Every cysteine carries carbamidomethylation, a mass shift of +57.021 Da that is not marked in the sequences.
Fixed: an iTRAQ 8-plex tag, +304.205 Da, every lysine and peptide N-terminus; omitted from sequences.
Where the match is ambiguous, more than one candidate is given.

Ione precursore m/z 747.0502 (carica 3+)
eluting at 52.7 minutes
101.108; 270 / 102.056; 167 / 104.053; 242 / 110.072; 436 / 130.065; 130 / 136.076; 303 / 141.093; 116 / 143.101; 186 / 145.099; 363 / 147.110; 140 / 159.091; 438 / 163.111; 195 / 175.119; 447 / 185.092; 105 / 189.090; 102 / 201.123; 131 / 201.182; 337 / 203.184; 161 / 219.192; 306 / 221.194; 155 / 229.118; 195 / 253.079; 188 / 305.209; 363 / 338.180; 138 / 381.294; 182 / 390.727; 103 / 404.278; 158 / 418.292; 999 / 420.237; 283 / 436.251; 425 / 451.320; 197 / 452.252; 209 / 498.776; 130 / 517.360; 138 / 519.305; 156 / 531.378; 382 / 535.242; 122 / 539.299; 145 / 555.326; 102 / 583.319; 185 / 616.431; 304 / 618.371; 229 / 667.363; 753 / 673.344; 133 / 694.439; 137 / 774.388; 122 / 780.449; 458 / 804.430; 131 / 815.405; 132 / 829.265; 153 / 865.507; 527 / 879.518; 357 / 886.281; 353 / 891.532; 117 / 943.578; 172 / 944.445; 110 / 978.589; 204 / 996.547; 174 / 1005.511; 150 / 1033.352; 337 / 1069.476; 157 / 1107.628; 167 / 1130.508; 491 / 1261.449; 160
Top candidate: ILYGNMIGEENSYLYR
Estimated confidence: very high, 99%
Modifications: only the fixed ones; Calculated mass: 2238.1298 Da; Backbone bonds with an ion: 10 of 15; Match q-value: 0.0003; Taxon: Penaeus vannamei; Measured neutral mass: 2238.129 Da; Order taken from the database: G4-N5, G8-E9, N11-L14
Ion assignments: y1 at 175.119 | y2 at 338.180 | y6 at 815.405 | y7 at 944.445 | y9 at 1130.508 | b1 at 418.292 | b2 at 531.378 | b3 at 694.439 | b5 at 865.507 | b6 at 996.547 | imm(E) at 102.056 | imm(M) at 104.053 | imm(Y) at 136.076

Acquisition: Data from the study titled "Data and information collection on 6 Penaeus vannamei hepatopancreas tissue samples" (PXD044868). The sample material stems from Penaeus vannamei. The sample: material: hepatopancreas; treatment: white spot syndrome virus infection; time: 12 h post infection. Proteins were digested with trypsin. Measured on Q Exactive HF.